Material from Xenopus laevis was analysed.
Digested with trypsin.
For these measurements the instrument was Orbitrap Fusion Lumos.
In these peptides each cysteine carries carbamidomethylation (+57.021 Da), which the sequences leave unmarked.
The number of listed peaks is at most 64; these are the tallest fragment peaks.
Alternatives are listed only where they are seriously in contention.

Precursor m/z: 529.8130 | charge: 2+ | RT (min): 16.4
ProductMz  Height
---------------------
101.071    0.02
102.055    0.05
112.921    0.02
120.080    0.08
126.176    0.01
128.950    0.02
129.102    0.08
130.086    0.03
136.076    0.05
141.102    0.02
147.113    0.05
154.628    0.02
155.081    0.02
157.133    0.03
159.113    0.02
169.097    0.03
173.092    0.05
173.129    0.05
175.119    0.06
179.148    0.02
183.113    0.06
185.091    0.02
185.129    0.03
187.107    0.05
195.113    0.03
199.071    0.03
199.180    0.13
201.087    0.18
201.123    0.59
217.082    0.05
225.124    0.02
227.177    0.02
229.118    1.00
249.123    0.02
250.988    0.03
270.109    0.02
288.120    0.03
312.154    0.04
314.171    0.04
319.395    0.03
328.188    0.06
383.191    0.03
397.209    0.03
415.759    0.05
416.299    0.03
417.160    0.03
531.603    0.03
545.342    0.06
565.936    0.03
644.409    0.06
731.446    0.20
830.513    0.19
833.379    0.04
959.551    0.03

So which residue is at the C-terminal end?
Lysine, symbol K.

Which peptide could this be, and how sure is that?
VEVSVELRK
Certainty: very high, 99%

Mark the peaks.
| m/z | ion |
|---|---|
| 102.055 | immonium E |
| 129.102 | y1-H2O |
| 130.086 | y1-NH3 |
| 147.113 | y1 |
| 159.113 | int VS-CO |
| 169.097 | int VS-H2O |
| 187.107 | int VS |
| 201.123 | a2 |
| 229.118 | b2 |
| 328.188 | b3 |
| 397.209 | b4-H2O |
| 415.759 | y7++ |
| 416.299 | y3 |
| 545.342 | y4 |
| 644.409 | y5 |
| 731.446 | y6 |
| 830.513 | y7 |
| 959.551 | y8 |

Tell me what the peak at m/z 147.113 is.
Ion: y1. m/z: 147.113. Corresponds to the last residue (K), charge 1+.